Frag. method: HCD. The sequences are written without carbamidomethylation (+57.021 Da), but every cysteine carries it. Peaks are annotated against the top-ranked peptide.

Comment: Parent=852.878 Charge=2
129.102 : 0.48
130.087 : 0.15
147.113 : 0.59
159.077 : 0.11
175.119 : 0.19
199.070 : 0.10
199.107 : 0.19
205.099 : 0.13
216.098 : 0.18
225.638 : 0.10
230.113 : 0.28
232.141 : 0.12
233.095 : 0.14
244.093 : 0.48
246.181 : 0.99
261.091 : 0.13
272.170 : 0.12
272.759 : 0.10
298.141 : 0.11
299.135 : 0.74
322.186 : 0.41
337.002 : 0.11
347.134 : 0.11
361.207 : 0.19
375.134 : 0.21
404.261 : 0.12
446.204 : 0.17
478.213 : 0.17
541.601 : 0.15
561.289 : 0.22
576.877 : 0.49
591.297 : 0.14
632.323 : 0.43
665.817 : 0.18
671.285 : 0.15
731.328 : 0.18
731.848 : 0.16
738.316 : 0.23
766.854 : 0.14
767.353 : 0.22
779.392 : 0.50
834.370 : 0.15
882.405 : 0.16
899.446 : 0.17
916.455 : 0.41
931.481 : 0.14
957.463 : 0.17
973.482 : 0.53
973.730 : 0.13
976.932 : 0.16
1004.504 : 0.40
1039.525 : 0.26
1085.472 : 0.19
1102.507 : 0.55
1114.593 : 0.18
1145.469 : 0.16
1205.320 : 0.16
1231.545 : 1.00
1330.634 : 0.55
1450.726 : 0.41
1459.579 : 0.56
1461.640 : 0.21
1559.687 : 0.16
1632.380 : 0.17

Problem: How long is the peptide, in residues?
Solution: A total of 16 residues.

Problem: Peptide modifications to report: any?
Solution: Yes: deamidation on N2.

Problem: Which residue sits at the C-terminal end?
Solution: Lysine [K].

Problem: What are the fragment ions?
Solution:
  147.11 y1
  246.18 y2
  361.21 y3
  561.29 y5
  632.32 y6
  779.39 y7
  916.46 y8
  973.48 y9
  1102.51 y10
  1231.55 y11
  1330.63 y12
  665.82 y12(2+)
  731.33 y13(2+)
  766.85 y14(2+)
  244.09 b3
  375.13 b4
  1459.58 b14
  129.10 y1-H2O
  130.09 y1-NH3
  1085.47 y10-NH3
  216.10 a3
  767.35 y14(2+) M+1

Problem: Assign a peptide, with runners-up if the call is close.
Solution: GN[Deamidated]AMVEEGHFAAEDVK
Certainty: 0.99

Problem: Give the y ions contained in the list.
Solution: y1, y2, y3, y5, y6, y7, y8, y9, y10, y11, y12, y13 and y14.

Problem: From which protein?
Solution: Spectrin alpha chain, non-erythrocytic 1 (SPTAN1, Q13813), residues 847 to 862.